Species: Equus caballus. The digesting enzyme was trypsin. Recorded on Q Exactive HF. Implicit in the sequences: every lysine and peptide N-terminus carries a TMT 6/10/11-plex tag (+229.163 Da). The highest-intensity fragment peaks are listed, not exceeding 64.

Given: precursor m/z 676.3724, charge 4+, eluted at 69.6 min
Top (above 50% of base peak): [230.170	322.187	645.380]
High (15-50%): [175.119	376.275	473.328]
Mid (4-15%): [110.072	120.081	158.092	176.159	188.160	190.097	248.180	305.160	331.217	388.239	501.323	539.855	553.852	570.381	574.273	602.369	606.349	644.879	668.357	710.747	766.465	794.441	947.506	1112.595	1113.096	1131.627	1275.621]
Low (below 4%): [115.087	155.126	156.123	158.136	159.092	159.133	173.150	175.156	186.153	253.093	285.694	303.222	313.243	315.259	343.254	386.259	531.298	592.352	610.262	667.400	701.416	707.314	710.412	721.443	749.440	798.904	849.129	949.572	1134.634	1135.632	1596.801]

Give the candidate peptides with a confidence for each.
TGITFKPFEYKEHDFR
Match confidence: 0.99

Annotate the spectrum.
y1 at 175.119, y2 at 322.187, y4 at 574.273, y10 at 1596.801, y10^2+ at 798.904, b1 at 331.217, b2 at 388.239, b3 at 501.323, b4 at 602.369, b5 at 749.440, b6^2+ at 553.852, b11^3+ at 667.400, b12^3+ at 710.412, b14^3+ at 794.441, y1-17 at 158.092, y2-17 at 305.160, a1 at 303.222, a3 at 473.328, a5 at 721.443, HD internal at 253.093, imm(H) at 110.072, imm(F) at 120.081, tag ion at 230.170, b12^3+ isotope at 710.747

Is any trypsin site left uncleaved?
1, on the C-terminal side of K11.

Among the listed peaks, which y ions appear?
y1, y2, y4 and y10.

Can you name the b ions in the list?
b1, b2, b3, b4, b5, b6, b11, b12 and b14.